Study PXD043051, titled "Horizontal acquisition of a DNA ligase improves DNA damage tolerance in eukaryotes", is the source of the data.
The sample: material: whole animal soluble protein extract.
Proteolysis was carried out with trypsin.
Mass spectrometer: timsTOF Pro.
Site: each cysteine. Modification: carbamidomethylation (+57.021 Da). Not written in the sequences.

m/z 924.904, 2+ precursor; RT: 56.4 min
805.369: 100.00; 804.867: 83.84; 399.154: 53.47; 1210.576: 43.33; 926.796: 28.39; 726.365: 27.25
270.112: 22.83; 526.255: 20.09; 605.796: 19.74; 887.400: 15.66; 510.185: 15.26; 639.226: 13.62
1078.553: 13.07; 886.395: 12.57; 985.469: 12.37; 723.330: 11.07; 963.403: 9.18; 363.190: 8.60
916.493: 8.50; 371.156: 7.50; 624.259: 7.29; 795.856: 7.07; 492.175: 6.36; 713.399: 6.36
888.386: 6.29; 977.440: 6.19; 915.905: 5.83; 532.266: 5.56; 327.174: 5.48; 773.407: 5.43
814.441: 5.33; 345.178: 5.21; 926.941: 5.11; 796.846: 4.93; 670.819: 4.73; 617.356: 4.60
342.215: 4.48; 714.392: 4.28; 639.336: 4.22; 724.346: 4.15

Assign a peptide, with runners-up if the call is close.
1) (pyro)-QEPGDEPQVCSLYESK (99%)

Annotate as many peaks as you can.
363.190,y3 +ESK
526.255,y4 +Y
639.336,y5 +L
726.365,y6 +S
886.395,y7 +C
985.469,y8 +V
1210.576,y10 +PQ
605.796,y10(2+)
804.867,y14(2+)
510.185,b5
639.226,b6 +E
963.403,b9 +PQV
345.178,y3-H2O
795.856,y14-H2O(2+)
492.175,b5-H2O
915.905,precursor-H2O(2+)
399.154,internal EPGD
624.259,internal PGDEPQ
805.369,y14(2+) isotope

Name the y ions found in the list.
y3, y4, y5, y6, y7, y8, y10 and y14.